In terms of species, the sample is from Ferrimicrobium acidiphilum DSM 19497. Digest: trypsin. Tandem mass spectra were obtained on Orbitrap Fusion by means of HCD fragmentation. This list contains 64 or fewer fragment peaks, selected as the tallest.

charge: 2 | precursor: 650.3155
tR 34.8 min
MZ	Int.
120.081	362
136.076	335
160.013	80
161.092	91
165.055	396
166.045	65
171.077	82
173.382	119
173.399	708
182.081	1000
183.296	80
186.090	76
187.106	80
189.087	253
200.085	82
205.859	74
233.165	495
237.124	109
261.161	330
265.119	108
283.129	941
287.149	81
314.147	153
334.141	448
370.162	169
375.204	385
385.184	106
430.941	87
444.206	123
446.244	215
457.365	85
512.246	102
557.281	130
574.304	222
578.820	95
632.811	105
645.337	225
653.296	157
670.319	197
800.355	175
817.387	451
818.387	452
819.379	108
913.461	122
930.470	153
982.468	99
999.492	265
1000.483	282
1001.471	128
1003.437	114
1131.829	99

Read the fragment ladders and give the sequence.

Given a precursor m/z of 650.3155 and a charge of 2+, the neutral mass equals 1298.616 Da.

y series from the C-terminal end, starting value H2O + H+ (19.018):
y1 182.081: +163.063 = Y
y2 283.129: +101.048 = T
y3 370.162: +87.033 = S
Beyond the last y ion, up to the whole peptide (MH+): 929.46 = an unread stretch

b ladder (N-terminus first), start = proton (1.007):
b2 261.161: +260.154 = possibly F + L/I
b3 375.204: +114.043 = N
b4 446.244: +71.040 = A
b5 574.304: +128.060 = Q
b6 645.337: +71.033 = A
b8 817.387: +172.050 = possibly D + G
b9 930.470: +113.083 = L/I
From: last b ion; to: whole peptide (MH+ - H2O); difference: 351.14 = an unread stretch

So far the sequence reads [260.154 Da]NAQA[172.050 Da]LSTY, with masses in place of the unread parts. L stands for leucine or isoleucine, which have the same mass.

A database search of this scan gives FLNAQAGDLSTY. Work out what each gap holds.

The gap of 260.154 is FL, calculated 260.152.
The gap of 172.050 is GD, calculated 172.048.
Total: 1298.614 Da calculated, 1298.616 Da from the precursor.

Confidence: 99%
Labelled peaks: immonium F = 120.081, immonium Y = 136.076, internal ST-CO = 161.092, internal ST-H2O = 171.077, y1 = 182.081, internal NA = 186.090, internal ST = 189.087, a2 = 233.165, b2 = 261.161, y2-H2O = 265.119, y2 = 283.129, internal NAQ = 314.147, y3 = 370.162, b3 = 375.204, internal NAQA = 385.184, b4 = 446.244, b5 = 574.304, b6 = 645.337, b8-NH3 = 800.355, b8 = 817.387, b8 13C = 818.387, b9 = 930.470, b10-H2O = 999.492, b10-NH3 = 1000.483